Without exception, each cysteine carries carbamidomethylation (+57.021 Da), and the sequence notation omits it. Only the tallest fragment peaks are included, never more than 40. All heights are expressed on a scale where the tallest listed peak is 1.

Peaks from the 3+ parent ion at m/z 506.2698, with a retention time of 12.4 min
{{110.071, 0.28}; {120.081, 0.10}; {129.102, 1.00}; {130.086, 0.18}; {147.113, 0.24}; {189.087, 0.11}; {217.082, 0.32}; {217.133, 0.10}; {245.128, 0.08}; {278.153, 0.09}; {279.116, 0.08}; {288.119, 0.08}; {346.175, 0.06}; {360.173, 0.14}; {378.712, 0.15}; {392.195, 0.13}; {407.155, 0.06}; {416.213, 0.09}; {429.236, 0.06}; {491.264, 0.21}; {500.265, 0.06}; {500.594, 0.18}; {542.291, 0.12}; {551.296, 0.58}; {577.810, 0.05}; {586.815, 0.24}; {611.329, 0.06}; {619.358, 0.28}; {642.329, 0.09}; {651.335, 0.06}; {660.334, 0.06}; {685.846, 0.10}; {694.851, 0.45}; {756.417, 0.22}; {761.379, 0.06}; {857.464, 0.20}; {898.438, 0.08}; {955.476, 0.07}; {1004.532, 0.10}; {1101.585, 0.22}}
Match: KSEAPFTHKVNMK
Match confidence: 99%
Molecular formula: C67H109N19O19S
Error: +0.5 ppm
Intensity explained: 95%
Bonds covered: 12 of 12
Neutral mass: 1515.788 Da
Order not shown by the fragments: none
Peak labels:
110.071: immonium H
120.081: immonium F
129.102: y1-H2O
130.086: y1-NH3
147.113: y1
189.087: internal SE-CO
217.082: internal SE
217.133: internal PF-CO
245.128: internal PF
278.153: y2
288.119: internal SEA
346.175: internal PFT
378.712: y6 2+
392.195: y3
416.213: b4
429.236: y7 2+
491.264: y4
500.265: precursor-H2O 3+
500.594: precursor-NH3 3+
542.291: y9-H2O 2+
551.296: y9 2+
577.810: y10-H2O 2+
586.815: y10 2+
611.329: internal PFTHK
619.358: y5
642.329: b6-H2O
651.335: y11 2+
660.334: b6
685.846: b12 2+
694.851: y12 2+
756.417: y6
761.379: b7
857.464: y7
898.438: b8
1004.532: y8
1101.585: y9

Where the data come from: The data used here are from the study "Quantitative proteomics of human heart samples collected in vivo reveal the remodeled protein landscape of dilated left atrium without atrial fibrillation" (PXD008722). Organism of origin: Homo sapiens. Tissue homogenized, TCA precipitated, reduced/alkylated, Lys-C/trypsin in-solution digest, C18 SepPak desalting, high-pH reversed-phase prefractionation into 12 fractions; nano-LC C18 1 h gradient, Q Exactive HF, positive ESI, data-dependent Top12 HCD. Conditions of this sample: material: right atrium biopsy; clinical group: mitral valve regurgitation; fraction: 2. Digest: trypsin. Fragmentation: HCD.